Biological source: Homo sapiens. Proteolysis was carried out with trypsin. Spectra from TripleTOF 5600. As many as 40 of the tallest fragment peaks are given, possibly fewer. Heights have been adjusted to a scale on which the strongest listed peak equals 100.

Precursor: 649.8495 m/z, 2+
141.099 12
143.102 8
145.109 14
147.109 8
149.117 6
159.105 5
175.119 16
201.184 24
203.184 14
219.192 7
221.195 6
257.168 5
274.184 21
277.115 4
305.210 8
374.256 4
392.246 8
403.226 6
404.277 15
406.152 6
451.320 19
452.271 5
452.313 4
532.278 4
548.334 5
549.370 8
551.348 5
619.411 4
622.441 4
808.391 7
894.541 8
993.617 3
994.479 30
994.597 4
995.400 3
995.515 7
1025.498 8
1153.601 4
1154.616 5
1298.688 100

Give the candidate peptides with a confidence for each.
(itraq8)-SVFEEEVR, 99%

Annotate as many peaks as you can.
y1 at 175.119 | y2 at 274.184 | tag ion at 305.210 | b1 at 392.246 | y3 at 403.226 | y4 at 532.278 | y6 at 808.391 | b6 at 1025.498 | precursor at 1298.688